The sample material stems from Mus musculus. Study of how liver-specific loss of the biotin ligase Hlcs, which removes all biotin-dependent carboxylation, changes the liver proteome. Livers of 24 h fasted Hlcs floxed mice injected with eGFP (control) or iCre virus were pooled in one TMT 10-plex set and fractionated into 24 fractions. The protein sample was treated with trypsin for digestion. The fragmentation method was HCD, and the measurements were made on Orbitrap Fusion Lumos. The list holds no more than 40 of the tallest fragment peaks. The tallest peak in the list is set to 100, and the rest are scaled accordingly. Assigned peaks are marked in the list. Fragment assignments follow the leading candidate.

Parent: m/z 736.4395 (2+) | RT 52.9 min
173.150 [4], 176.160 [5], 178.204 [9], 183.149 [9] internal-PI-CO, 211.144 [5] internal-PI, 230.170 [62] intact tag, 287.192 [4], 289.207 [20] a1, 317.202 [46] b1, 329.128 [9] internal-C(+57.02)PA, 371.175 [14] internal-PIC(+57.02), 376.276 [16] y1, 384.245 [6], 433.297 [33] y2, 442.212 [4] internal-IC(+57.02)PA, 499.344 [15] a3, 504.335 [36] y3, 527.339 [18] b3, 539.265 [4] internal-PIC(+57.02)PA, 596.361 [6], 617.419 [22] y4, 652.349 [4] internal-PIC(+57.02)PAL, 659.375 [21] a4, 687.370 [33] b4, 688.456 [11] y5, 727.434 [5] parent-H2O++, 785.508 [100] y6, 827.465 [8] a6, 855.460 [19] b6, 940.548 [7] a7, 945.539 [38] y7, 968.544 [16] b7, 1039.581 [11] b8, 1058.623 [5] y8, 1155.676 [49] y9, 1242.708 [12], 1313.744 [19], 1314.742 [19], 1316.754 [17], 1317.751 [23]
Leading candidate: (+229.16)-SPIC(+57.02)PALAGK(+229.16)
How sure: very strong
Formula: C60[13C]8H116N14[15N]2O17S | Mass error: +0.7 ppm | Matched intensity: 84% | Bond coverage: 9 of 9 | From protein: NAD-dependent protein deacylase sirtuin-5, mitochondrial (Sirt5, Q8K2C6) | Neutral mass: 1470.864 Da